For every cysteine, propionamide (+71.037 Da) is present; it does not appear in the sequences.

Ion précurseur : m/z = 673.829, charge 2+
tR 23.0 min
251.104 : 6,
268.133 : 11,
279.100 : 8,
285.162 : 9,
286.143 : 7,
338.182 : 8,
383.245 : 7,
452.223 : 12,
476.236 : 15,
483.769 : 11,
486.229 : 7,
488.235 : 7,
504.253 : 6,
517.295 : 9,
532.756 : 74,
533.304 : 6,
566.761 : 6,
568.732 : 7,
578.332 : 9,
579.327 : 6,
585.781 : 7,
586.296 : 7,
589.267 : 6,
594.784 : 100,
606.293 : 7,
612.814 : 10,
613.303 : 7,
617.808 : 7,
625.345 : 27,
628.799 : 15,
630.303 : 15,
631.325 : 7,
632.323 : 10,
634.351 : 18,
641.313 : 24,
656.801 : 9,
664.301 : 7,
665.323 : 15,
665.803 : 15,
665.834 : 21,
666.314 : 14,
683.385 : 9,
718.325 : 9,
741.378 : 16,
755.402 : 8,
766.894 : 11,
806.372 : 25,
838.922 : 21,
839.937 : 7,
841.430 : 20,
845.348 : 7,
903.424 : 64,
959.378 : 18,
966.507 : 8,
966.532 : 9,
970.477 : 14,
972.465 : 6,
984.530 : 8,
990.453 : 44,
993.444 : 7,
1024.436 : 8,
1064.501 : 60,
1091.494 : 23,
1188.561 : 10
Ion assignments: 517.295: y4 | 632.323: y5 +D | 806.372: y6 +C | 903.424: y7 +P | 452.223: y7++ | 990.453: y8 +S | 1091.494: y9 +T | 1188.561: y10 +P | 594.784: y10++ | 630.303: y11++ +A | 585.781: y10-H2O++
Proposed peptide: SAPTSPCDQEIK
Probability: 90%
Could also be: nothing close
Elemental formula: C55H91N15O22S
Explained intensity: 32%
Backbone bonds with an ion: 8 of 11
Protein: Protein kinase C epsilon type (PRKCE, Q02156)

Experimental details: Organism of origin: Homo sapiens. Experimental condition: material: cerebral cortex; clinical group: chronic traumatic encephalopathy; extract: sarkosyl-insoluble fraction. enzyme=trypsin. The spectra were recorded on timsTOF Pro.